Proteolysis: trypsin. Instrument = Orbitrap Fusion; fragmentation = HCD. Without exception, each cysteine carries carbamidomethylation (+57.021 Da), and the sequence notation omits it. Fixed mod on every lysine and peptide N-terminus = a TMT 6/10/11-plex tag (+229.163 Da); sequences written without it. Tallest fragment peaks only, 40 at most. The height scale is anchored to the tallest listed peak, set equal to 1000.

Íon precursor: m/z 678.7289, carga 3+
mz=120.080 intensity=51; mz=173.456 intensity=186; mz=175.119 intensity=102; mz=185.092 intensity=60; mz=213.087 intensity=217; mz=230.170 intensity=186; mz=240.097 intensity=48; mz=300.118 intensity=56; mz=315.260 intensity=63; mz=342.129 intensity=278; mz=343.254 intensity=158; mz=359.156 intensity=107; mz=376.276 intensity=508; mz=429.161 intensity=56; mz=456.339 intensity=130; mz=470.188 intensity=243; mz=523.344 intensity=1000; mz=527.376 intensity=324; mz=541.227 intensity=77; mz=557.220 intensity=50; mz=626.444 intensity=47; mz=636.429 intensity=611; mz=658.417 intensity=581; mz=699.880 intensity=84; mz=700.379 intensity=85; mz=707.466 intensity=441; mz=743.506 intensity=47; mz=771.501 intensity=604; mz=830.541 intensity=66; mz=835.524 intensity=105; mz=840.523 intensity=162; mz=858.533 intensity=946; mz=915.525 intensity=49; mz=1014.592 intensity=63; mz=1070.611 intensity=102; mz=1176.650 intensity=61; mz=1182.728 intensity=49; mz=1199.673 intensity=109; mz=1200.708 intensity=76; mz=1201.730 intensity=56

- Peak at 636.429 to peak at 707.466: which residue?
  The difference is 71.037, which corresponds to alanine (A), residue mass 71.037.

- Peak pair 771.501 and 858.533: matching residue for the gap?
  Measured gap 87.032 versus residue mass 87.032: a match to serine (S).

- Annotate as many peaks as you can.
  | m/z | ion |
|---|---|
| 376.276 | y1 +K |
| 523.344 | y2 +F |
| 636.429 | y3 +L |
| 707.466 | y4 +A |
| 835.524 | y5 +Q |
| 1176.650 | y8 +PDE |
| 343.254 | b1 +I |
| 456.339 | b2 +I |
| 527.376 | b3 +A |
| 658.417 | b4 +M |
| 771.501 | b5 +L |
| 858.533 | b6 +S |
| 1070.611 | b8 +PD |
| 840.523 | b6-H2O |
| 315.260 | a1 |
| 743.506 | a5 |
| 830.541 | a6 |
| 185.092 | int. SP |
| 213.087 | int. PD |
| 300.118 | int. SPD |
| 342.129 | int. PDE |
| 429.161 | int. SPDE |
| 470.188 | int. PDEQ |
| 541.227 | int. PDEQA |
| 120.080 | immonium F |
| 230.170 | intact tag |

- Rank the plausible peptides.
  IIAMLSPDEQALFK - 0.99
Looks chimeric with: LVALLNTLDR [z=2] - y1 175.119, b4 626.444, y8 915.525, y9 1014.592, b9 1182.728